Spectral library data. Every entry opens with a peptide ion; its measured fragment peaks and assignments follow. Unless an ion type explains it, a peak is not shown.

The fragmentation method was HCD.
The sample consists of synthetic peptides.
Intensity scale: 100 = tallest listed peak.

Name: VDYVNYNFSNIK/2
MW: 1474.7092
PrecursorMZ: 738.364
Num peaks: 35
120.08 8 immonium F
129.10 4 y1-H2O
130.09 3 y1-NH3
136.08 58 immonium Y
147.11 11 y1
187.11 6 a2
215.10 17 b2
235.14 19 int. YV-CO
251.10 4 int. DY-CO
260.20 5 y2
263.14 10 int. YV
279.10 5 int. DY
374.24 5 y3
377.18 6 int. YVN
378.17 59 b3
449.24 9 a4
461.27 13 y4
477.23 7 b4
492.21 3 int. DYVN
574.25 5 b5-NH3
591.28 3 b5
608.34 12 y5
622.80 3 y10-NH3^2
631.31 9 y10^2
722.38 32 y6
729.36 3 p-H2O^2
729.85 5 p-NH3^2
754.34 3 b6
885.45 34 y7
982.47 8 y8-NH3
999.49 100 y8
1081.53 3 y9-NH3
1098.56 28 y9
1261.62 12 y10
1376.65 8 y11
Conf.: 99%

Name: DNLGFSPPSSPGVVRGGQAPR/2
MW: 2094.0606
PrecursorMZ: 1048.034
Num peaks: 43
120.08 16 immonium F
157.10 15 int. GV
175.12 32 y1
185.09 14 int. SP
200.14 11 int. NL-CO
212.07 10 b2-H2O
228.13 13 int. NL
230.08 99 b2
235.11 11 int. FS
254.15 10 int. PGV
255.14 26 y2-NH3
272.17 33 y2
282.14 12 int. SPP
315.16 10 a3
341.18 14 int. SPGV
343.16 35 b3
343.21 10 y3
369.18 25 int. SPPS
383.15 18 b4-NH3
400.18 37 b4
547.32 32 y11^2
585.31 29 y6
590.83 16 y12^2
674.36 14 y14-NH3^2
682.87 13 y14^2
722.88 85 y15-NH3^2
731.40 100 y15^2
766.41 10 y16-NH3^2
774.91 12 y16^2
823.45 12 y8-NH3
876.96 17 y18^2
981.52 11 y20-H2O^2
982.01 16 y20-NH3^2
990.53 82 y20^2
1039.53 26 p-NH3^2
1076.59 61 y11-NH3
1163.61 14 y12-NH3
1250.67 16 y13-NH3
1347.71 52 y14-NH3
1364.75 11 y14
1444.74 50 y15-NH3
1531.80 17 y16-NH3
1752.87 10 b18
Conf.: 99%

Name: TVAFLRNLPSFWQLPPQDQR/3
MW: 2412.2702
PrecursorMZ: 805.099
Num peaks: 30
120.08 36 immonium F
159.09 40 immonium W
173.13 29 a2
175.12 9 y1
183.15 8 int. LP-CO
185.09 6 int. PS
201.12 15 b2
211.14 7 int. LP
226.12 7 int. PQ
228.13 6 int. NL
254.15 9 b3-H2O
261.16 6 int. FL
272.16 7 b3
303.18 48 y2
315.14 8 int. WQ
322.16 7 y5^2
370.69 20 y6^2
438.20 11 int. PPQD
643.31 23 y5
723.35 12 y6-NH3
740.37 100 y6
802.46 9 b7
853.45 20 y7
915.55 17 b8
964.49 8 y8-NH3
981.52 8 y8
1099.62 7 b10
1246.71 22 b11
1404.78 7 a12
1432.78 6 b12
Conf.: 99%

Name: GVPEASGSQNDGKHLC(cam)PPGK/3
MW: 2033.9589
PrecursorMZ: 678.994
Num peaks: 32
110.07 8 immonium H
129.10 45 a2
130.09 4 y1-NH3
133.04 6 immonium C(cam)
147.11 6 y1
199.11 45 int. PE-CO
204.13 4 y2
216.10 4 int. SQ
227.10 43 int. PE
283.18 4 y3-H2O
298.14 18 int. PEA
301.19 27 y3
380.23 8 y4-H2O
385.17 5 int. PEAS
398.24 100 y4
404.71 7 y7^2
497.27 5 y9^2
558.27 17 y5
626.96 16 y18^3
671.36 6 y6
719.34 4 y13^2
747.86 7 y14^2
791.37 15 y15^2
808.42 17 y7
818.39 8 y16-NH3^2
826.90 29 y16^2
882.41 5 y17-H2O^2
882.91 7 y17-NH3^2
891.42 19 y17^2
939.94 4 y18^2
940.45 6 y18^2 13C
993.54 8 y9
Conf.: 99%

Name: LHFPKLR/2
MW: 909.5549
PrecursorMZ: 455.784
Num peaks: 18
110.07 13 immonium H
112.09 4 immonium R-NH3
120.08 30 immonium F
175.12 27 y1
223.15 15 a2
226.16 6 int. PK
251.15 74 b2
257.14 10 int. HF-CO
285.13 16 int. HF
288.20 4 y2
330.71 4 y5^2
398.22 30 b3
399.24 33 y6^2
496.33 5 y4-NH3
513.35 90 y4
643.40 6 y5-NH3
660.42 100 y5
797.48 4 y6
Conf.: 98%

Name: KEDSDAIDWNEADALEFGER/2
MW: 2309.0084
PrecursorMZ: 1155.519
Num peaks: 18
175.12 29 y1
240.13 23 b2-H2O
389.13 27 int. DSDA
508.25 37 y4
575.23 35 b5
637.30 30 y5
646.27 41 b6
750.39 35 y6
759.35 42 b7
821.41 67 y7
874.38 53 b8
919.43 35 y8-NH3
936.44 32 y8
1007.47 44 y9
1147.01 67 p-NH3^2
1250.57 29 y11
1436.65 100 y12
1551.67 77 y13
Conf.: 90%